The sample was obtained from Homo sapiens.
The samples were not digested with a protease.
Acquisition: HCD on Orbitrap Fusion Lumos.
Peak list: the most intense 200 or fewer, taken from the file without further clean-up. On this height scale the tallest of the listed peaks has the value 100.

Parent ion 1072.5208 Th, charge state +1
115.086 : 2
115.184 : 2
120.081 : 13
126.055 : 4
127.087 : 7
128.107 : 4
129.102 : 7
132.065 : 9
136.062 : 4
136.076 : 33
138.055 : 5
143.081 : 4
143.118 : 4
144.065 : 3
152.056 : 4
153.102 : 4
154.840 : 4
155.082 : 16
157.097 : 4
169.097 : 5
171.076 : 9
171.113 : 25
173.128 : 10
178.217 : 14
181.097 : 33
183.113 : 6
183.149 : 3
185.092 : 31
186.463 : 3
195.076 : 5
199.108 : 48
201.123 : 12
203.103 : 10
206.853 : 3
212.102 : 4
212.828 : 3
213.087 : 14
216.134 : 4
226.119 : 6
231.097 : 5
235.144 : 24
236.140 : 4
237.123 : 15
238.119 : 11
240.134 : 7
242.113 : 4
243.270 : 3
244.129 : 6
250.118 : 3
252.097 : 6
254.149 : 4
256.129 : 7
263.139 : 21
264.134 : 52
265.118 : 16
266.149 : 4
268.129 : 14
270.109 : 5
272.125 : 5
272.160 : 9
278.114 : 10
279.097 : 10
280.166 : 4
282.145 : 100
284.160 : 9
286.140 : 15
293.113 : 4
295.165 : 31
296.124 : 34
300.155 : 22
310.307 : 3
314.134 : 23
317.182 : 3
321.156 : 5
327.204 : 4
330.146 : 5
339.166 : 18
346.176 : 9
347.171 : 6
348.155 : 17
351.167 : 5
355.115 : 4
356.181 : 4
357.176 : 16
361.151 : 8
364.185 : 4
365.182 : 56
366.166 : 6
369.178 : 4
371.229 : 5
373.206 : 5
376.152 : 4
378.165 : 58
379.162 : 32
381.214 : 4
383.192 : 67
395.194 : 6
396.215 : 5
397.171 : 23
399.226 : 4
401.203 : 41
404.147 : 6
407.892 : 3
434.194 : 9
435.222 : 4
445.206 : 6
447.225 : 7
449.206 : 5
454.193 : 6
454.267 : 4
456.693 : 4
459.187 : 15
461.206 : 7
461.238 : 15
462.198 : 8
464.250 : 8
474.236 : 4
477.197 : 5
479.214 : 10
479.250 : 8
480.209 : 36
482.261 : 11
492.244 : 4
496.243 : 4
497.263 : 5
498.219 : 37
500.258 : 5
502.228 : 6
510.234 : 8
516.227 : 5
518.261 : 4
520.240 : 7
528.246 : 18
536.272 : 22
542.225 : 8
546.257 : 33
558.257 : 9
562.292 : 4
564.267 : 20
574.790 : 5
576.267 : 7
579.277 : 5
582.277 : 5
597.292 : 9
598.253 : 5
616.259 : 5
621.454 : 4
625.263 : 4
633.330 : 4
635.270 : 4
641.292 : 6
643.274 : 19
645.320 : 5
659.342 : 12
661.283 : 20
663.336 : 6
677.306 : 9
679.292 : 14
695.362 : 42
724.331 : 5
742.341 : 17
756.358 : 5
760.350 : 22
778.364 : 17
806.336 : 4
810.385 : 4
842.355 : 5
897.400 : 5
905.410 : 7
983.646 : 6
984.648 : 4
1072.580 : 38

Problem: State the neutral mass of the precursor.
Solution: 1071.514 Da, calculated as (m/z − 1.00728) × 1.

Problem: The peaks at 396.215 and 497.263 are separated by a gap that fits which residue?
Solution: The residue matching the gap of 101.048 is threonine (T), residue mass 101.048.

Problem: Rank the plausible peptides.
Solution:
1) VYDPTTTYL, 0.99

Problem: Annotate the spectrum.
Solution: 378.17 (b3), 695.36 (y6), 136.08 (immonium Y), 295.17 (y2), 235.14 (a2), 760.35 (b7-18), 263.14 (b2), 778.36 (b7), 558.26 (b5-18), 479.25 (y4-18), 576.27 (b5), 497.26 (y4), 396.22 (y3), 810.39 (y7)

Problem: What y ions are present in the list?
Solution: y2, y3, y4, y6 and y7.

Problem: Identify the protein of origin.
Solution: APOBEC1 complementation factor (A1CF, Q9NQ94), residues 334 to 342.

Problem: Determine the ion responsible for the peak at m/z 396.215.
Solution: It is y3 at m/z 396.215: the last 3 residues (TYL), charge 1+.